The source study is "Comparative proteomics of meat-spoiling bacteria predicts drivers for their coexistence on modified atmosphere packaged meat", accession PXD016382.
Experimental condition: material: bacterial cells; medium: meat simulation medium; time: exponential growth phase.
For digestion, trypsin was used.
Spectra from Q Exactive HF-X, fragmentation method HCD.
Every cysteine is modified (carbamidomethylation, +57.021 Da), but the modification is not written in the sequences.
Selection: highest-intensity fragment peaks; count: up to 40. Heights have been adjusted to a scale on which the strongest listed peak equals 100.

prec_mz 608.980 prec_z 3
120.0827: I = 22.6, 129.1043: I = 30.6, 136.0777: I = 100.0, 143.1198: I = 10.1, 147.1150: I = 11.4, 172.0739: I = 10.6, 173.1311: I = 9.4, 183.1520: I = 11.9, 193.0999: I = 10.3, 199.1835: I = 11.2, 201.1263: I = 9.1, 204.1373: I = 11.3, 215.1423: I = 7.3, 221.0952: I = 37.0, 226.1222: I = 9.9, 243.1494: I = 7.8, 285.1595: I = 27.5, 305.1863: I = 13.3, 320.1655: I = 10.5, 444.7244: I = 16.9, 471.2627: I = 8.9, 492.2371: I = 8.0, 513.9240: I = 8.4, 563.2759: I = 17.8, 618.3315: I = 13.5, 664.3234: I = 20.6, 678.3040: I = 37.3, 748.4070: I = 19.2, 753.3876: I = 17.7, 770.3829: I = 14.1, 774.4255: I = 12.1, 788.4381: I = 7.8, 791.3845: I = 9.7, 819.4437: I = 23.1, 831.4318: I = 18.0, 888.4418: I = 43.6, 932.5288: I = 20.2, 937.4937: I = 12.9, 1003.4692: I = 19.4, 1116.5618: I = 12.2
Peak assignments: [(147.12, "y1"), (204.14, "y2"), (305.19, "y3"), (563.28, "y5"), (678.30, "y6"), (791.38, "y7"), (888.44, "y8"), (444.72, "y8(2+)"), (1003.47, "y9"), (1116.56, "y10"), (753.39, "y13(2+)"), (831.43, "y15(2+)"), (221.10, "b2"), (320.17, "b3"), (937.49, "b8"), (129.10, "y1-H2O"), (193.10, "a2"), (243.15, "internal NK"), (471.26, "internal NKLD"), (120.08, "imm. F"), (136.08, "imm. Y")]
Best hit: YGVFNKLDPIDEETGK (0.99)
Elemental formula: C82H125N19O28 | Monoisotopic mass: 1823.8941 Da | Explained intensity: 65% | Bonds covered: 12 of 15 | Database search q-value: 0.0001 | Protein match: PTS trehalose transporter subunit IIBC (CKN69_02425, A0A2R8A4Q4) | Residues: 467-482 | Residues the ladder does not order: F4-K6